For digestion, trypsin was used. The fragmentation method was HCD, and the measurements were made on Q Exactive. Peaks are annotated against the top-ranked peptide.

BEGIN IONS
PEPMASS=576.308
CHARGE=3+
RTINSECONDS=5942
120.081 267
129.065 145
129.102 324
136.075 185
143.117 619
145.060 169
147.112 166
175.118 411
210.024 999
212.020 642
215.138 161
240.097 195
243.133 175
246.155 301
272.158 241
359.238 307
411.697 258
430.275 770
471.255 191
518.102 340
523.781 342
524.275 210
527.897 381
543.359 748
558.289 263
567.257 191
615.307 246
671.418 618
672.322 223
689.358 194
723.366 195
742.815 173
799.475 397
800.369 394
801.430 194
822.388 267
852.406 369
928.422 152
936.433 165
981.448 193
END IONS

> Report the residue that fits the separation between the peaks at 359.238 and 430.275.
The observed gap, 71.037, agrees with the residue mass of alanine (A), 71.037.

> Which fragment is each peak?
* 175.118 = y1 +R
* 246.155 = y2 +A
* 359.238 = y3 +I
* 430.275 = y4 +A
* 543.359 = y5 +L
* 671.418 = y6 +Q
* 799.475 = y7 +Q
* 471.255 = b5
* 558.289 = b6 +S
* 615.307 = b7 +G
* 672.322 = b8 +G

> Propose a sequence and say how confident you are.
KGGDLSGGQQQQLAIAR
Posterior probability: 99%

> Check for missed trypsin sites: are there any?
1 missed: after K1.

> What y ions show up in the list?
y1, y2, y3, y4, y5, y6 and y7.

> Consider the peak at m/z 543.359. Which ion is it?
The peak at m/z 543.359 belongs to y5, i.e. the last 5 residues (LAIAR), charge 1+.

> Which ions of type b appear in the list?
b5, b6, b7 and b8.